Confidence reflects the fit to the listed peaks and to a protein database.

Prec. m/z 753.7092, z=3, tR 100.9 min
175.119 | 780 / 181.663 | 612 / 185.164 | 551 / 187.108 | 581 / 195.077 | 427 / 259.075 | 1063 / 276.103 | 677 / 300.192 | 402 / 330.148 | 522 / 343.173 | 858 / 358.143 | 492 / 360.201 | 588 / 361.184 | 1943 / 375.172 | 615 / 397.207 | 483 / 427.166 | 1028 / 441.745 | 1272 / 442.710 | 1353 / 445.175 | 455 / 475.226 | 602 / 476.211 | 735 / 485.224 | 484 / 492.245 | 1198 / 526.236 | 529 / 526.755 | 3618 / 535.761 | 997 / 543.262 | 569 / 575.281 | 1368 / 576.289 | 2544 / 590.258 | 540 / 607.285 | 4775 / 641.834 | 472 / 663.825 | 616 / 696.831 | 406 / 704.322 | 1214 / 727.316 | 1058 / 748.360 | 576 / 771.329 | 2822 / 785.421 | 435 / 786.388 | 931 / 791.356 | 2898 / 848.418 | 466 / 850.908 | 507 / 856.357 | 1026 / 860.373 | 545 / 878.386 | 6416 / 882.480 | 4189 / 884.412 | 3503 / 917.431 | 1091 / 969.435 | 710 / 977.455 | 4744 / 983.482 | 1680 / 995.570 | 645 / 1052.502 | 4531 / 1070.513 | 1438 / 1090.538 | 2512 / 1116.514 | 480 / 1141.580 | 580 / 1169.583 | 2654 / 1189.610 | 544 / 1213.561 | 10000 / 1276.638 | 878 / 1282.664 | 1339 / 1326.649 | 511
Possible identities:
#1 RADPTDDLVSVLVSSEVDGER, probability 0.99
Error: +1.4 ppm; Intensity explained: 58%; Cleavages seen: 14 of 20; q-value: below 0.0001; Taxon: Mycobacterium tuberculosis; Measured neutral mass: 2258.106 Da; Order not shown by the fragments: R1-D3, P4-D7, G19-E20
Peaks accounted for:
y(1)	175.119
y(3)	361.184
y(4)	476.211
y(5)	575.281
y(6)	704.322
y(7)	791.356
y(8)	878.386
y(9)	977.455
y(10)	1090.538
y(11)	1189.610
y(12)	1276.638
b(3)	343.173
b(7)	771.329
b(8)	884.412
b(8)(2+)	442.710
b(9)	983.482
b(9)(2+)	492.245
b(10)	1070.513
b(10)(2+)	535.761
b(11)	1169.583
b(12)	1282.664
b(12)(2+)	641.834
y(8)-H2O	860.373
b(10)-H2O	1052.502
b(10)-H2O(2+)	526.755
b(11)-H2O(2+)	576.289
a(11)	1141.580
internal VS	187.108
internal LVS	300.192
Probably co-isolated: QM(ox)VSVATAMIPFLEHDDANR [z=3] - b(2) 276.103, y(3) 360.201, b(3) 375.172, y(4) 475.226, y(5) 590.258, y(6) 727.316, y(7) 856.357, y(8) 969.435, y(9) 1116.514, y(10) 1213.561, y(11) 1326.649

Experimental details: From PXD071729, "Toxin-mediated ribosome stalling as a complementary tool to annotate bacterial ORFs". The sample material stems from Mycobacterium tuberculosis H37Rv. Protease for the digest: trypsin. Instrument | Orbitrap Eclipse.